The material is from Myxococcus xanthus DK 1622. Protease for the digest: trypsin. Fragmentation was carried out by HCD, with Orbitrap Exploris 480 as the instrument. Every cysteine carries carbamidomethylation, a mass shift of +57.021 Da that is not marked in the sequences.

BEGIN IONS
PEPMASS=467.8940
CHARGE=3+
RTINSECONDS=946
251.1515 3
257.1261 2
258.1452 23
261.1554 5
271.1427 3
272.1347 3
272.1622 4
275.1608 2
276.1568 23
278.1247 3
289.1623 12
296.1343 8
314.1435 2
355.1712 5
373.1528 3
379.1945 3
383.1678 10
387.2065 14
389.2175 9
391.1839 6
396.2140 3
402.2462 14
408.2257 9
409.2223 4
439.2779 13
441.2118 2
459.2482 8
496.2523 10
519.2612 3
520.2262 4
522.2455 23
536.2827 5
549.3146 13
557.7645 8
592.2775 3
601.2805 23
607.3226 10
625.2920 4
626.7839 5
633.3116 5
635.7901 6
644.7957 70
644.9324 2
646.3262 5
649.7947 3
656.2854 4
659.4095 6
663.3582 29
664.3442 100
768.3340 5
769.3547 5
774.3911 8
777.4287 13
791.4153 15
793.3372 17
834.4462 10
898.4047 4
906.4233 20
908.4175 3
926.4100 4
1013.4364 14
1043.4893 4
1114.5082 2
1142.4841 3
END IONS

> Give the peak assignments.
ion	m/z
y2 +EK	276.1568
y3 +D	391.1839
y4 +E	520.2262
y5 +L	633.3116
y6 +C	793.3372
y7 +L	906.4233
y8 +H	1043.4893
y8^2	522.2455
y9 +A	1114.5082
y9^2	557.7645
y10^2 +S	601.2805
y11^2 +S	644.7957
b5	496.2523
y2-H2O	258.1452
y10-H2O^2	592.2775
y11-H2O^2	635.7901
internal SAH-H2O	278.1247
internal SAH	296.1343
internal SSAH	383.1678
internal LCL	387.2065
internal SAHL	409.2223

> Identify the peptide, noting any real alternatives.
* LSSAHLCLEDEK 0.99
Likely also present: TGIGAQFGGK (2+, m/z 468.25): y3 261.1554, b3 272.1622, y4 408.2257, y5 536.2827, y6 607.3226, y7 664.3442, y8 777.4287, y9 834.4462